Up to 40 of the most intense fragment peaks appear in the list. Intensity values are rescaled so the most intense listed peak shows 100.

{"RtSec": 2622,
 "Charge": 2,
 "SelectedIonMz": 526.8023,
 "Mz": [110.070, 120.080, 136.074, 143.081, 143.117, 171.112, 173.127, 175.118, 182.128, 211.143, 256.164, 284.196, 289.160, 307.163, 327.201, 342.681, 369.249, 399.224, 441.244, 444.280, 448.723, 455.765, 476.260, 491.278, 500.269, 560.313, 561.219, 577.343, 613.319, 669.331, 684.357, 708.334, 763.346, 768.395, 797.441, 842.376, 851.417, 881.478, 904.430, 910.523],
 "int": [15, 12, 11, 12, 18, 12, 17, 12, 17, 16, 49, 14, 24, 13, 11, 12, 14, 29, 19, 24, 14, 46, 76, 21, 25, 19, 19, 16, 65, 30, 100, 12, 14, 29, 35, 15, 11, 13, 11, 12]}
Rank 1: AALIAHPFGR (confidence 99%)
Modifications: none
Intensity explained: 56%
Cleavages seen: 6 of 9
Precursor neutral mass: 1051.590 Da
Interpreted peaks: 175.12 is y1, 476.26 is y4, 613.32 is y5, 307.16 is y5^2, 684.36 is y6, 342.68 is y6^2, 797.44 is y7, 399.22 is y7^2, 910.52 is y8, 455.77 is y8^2, 143.08 is b2, 256.16 is b3, 369.25 is b4, 577.34 is b6, 110.07 is immonium H, 120.08 is immonium F

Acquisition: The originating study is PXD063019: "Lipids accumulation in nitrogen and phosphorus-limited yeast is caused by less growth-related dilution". The study's record names Yarrowia lipolytica and Rhodotorula toruloides. Recorded for this sample: strain: IFO0880; material: cells; method: label-free data-dependent acquisition, Orbitrap Fusion Lumos. Digestion was done with trypsin. The peptide ions were fragmented by HCD.